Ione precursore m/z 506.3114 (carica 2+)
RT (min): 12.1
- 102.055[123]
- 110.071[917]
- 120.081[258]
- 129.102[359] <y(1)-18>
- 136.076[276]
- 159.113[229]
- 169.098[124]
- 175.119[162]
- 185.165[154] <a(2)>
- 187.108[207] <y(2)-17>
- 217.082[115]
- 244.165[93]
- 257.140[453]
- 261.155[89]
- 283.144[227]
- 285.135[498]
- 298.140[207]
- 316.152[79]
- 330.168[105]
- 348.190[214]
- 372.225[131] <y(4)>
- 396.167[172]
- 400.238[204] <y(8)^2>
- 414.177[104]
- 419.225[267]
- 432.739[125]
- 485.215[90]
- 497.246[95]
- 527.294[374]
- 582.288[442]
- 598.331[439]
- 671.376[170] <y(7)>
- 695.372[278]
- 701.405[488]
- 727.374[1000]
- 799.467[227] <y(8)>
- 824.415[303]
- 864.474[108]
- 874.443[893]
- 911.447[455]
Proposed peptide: LVKDLAPAGK
Conf.: 0.90
Mods: none; Molecular formula: C46H82N12O13; Theoretical neutral mass: 1010.6124 Da; Precursor error: -4.1 ppm; Backbone bonds with an ion: 3 of 9; Organism: Cellulophaga lytica; Precursor neutral mass: 1010.608 Da; Order taken from the database: L1-V2, D4-A6, P7-K10
Probable co-eluting peptide: VSELYASNK, 2+, precursor 505.76. Ions: y(2) 261.16, b(3) 316.15, y(3) 348.19, y(4) 419.23, y(5) 582.29, y(6) 695.37, y(7) 824.42, y(8) 911.45

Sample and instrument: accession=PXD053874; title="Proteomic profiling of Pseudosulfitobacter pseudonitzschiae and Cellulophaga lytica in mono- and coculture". Organisms in this study: Cellulophaga lytica and Pseudosulfitobacter pseudonitzschiae. Experimental condition: material: cells from agar colonies; medium: RMAR agar (1.2% agar). Proteins were subjected to digestion with trypsin. Mass spectrometer: Orbitrap Exploris 480. Fragmentation method: HCD.